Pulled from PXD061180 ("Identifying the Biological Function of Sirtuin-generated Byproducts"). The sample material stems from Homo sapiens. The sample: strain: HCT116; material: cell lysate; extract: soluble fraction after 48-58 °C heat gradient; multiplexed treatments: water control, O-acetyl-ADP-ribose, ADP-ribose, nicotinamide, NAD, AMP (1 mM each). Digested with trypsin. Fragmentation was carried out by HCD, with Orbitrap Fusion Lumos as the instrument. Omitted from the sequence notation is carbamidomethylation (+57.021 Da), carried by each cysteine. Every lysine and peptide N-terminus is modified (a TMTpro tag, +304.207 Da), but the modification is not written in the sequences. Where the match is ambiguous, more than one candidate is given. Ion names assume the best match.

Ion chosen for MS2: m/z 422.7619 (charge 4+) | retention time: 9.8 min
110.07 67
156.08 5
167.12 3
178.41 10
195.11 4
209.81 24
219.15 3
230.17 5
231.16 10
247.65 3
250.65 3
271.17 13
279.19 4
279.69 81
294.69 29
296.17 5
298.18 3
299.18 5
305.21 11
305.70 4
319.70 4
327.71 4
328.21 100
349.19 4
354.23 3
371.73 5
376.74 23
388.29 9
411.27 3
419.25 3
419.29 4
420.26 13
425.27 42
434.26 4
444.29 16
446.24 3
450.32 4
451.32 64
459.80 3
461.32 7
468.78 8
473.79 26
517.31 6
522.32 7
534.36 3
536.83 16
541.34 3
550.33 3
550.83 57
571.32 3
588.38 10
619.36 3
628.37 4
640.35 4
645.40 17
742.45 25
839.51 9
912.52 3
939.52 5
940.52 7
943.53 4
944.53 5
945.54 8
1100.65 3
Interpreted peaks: y1 = 451.32 | y2 = 588.38 | y2^2 = 294.69 | y3 = 645.40 | y4 = 742.45 | y4^2 = 371.73 | y5 = 839.51 | y5^2 = 420.26 | y6^2 = 468.78 | y7^2 = 517.31 | b1 = 461.32 | b1^2 = 231.16 | b2^2 = 279.69 | b3^2 = 328.21 | b4^2 = 376.74 | b5^2 = 425.27 | b6^2 = 473.79 | b7^2 = 522.32 | b8 = 1100.65 | b8^2 = 550.83 | b9^2 = 619.36 | b2-NH3 = 541.34 | b2-NH3^2 = 271.17 | b3-NH3^2 = 319.70 | internal-PP-CO = 167.12 | internal-PP = 195.11 | internal-PPPG = 349.19 | internal-PPPPG = 446.24 | H immonium = 110.07 | whole tag = 305.21
Peptide call: RPPPPPPGHK
ID confidence: 99%
Modifications: only the fixed ones
Formula: C66[13C]14H128N18[15N]4O17
Theoretical neutral mass: 1687.0179 Da
Matched intensity: 77%
Bond coverage: 9 of 9
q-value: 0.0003
Neutral mass: 1687.018 Da
Stretches of unproven order: none